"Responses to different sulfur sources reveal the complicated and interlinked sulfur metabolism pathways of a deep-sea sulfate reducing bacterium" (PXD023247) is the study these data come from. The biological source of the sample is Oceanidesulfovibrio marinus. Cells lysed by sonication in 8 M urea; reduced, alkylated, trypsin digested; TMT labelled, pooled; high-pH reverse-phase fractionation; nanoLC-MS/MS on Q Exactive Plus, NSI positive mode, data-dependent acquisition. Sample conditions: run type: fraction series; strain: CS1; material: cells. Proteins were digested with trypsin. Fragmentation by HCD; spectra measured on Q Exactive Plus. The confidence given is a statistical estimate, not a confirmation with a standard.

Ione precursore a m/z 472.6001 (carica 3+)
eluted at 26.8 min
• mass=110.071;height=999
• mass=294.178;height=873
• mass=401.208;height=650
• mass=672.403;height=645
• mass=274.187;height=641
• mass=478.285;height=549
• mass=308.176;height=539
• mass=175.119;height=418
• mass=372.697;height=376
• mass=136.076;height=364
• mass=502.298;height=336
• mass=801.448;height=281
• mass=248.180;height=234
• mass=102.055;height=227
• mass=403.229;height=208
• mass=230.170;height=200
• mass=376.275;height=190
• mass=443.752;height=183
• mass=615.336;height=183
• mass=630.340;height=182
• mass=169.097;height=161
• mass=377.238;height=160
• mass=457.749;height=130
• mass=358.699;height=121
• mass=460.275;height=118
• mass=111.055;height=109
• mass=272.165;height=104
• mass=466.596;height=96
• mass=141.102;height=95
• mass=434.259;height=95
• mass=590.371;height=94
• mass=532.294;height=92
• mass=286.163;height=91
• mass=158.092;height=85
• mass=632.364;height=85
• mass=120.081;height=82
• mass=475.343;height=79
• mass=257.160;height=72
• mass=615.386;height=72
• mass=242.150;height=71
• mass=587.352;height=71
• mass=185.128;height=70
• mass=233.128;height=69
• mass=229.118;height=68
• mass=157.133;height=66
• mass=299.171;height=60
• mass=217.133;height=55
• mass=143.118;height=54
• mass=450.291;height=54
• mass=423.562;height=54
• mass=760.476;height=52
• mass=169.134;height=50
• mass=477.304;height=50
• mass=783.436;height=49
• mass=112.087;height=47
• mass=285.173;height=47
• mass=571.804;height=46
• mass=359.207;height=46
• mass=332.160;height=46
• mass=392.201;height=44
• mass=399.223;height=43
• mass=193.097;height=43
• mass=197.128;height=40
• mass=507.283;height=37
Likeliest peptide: (tmt)-FTHEGLVEVR
Estimated confidence: 99%
Modified residues: a TMT 6/10/11-plex tag on the N-terminus
Chemical formula: C61[13C]4H103N16[15N]O18
Matched intensity: 64%
Backbone bonds with an ion: 9 of 9
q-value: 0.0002
Measured neutral mass: 1414.778 Da
Stretches of unproven order: none
Peak assignments:
* 102.055 = immonium E
* 110.071 = immonium H
* 112.087 = immonium R-NH3
* 120.081 = immonium F
* 158.092 = y1-NH3
* 175.119 = y1
* 229.118 = int. VE
* 230.170 = whole tag
* 257.160 = y2-NH3
* 274.187 = y2
* 299.171 = b3-H2O^2
* 308.176 = b3^2
* 372.697 = b4^2
* 377.238 = b1
* 392.201 = b5-H2O^2
* 399.223 = int. EGLV
* 401.208 = b5^2
* 403.229 = y3
* 450.291 = a2
* 457.749 = b6^2
* 460.275 = b2-H2O
* 466.596 = parent-H2O^3
* 478.285 = b2
* 502.298 = y4
* 507.283 = b7^2
* 571.804 = b8^2
* 587.352 = a3
* 615.386 = y5
* 672.403 = y6
* 783.436 = y7-H2O
* 801.448 = y7